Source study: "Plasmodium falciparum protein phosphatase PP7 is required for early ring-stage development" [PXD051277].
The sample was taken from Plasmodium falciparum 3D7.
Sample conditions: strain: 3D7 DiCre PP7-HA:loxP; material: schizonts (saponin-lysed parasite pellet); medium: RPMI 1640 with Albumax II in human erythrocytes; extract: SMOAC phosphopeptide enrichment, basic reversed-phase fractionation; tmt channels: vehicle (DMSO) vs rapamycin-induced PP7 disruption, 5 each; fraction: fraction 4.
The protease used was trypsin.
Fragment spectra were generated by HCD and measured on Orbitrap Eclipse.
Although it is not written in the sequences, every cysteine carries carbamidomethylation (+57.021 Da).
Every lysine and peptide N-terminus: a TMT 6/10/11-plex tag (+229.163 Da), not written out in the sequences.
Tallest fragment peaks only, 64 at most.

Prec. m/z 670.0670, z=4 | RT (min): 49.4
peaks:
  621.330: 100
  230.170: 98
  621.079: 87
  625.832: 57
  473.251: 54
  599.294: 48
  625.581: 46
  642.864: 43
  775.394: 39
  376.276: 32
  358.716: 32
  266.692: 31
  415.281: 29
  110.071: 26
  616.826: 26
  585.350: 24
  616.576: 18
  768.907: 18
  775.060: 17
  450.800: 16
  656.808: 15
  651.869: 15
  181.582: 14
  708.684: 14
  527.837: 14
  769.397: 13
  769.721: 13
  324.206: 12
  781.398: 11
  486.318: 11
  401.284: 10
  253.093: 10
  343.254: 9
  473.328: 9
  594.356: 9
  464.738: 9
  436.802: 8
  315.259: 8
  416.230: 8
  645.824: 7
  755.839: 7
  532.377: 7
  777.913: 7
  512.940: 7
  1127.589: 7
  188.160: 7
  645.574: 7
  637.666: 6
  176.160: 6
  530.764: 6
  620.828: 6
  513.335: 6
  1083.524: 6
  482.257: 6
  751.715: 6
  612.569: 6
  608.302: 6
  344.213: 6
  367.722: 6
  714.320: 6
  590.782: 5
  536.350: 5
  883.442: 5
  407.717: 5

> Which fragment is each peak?
immonium H 110.07
intact tag 230.17
internal DH 253.09
y(2)^2+ 266.69
a(1) 315.26
y(3)^2+ 324.21
b(1) 343.25
y(4)-H3PO4^2+ 358.72
y(1) 376.28
b(3)^2+ 415.28
y(5)-H3PO4^2+ 416.23
b(4)^2+ 450.80
y(6)-H3PO4^2+ 473.25
b(5)^2+ 486.32
b(6)-H3PO4^2+ 527.84
y(7)-H3PO4^2+ 530.76
y(2) 532.38
b(7)-H3PO4^2+ 585.35
y(8)-H3PO4^2+ 599.29
b(8)-H3PO4^2+ 642.86
precursor-H3PO4^4+ 645.57
precursor-H3PO4^4+ 13C 645.82
y(9)-H3PO4^2+ 656.81
y(10)-H3PO4^2+ 714.32
b(10)-H3PO4^2+ 768.91
b(12)-H3PO4^2+ 883.44

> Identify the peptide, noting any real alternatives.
{"IKEAAT(ph)DDHDNDS(ph)DRK": "high, 99%"}

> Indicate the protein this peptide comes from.
THUMP domain-containing protein (PF3D7_1249100, Q8I4U3), residues 72 to 87.

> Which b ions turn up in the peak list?
b1, b3, b4 and b5.

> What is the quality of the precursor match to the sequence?
The m/z should be 670.0673 in theory, so the error is -0.5 ppm.

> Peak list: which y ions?
y1, y2 and y3.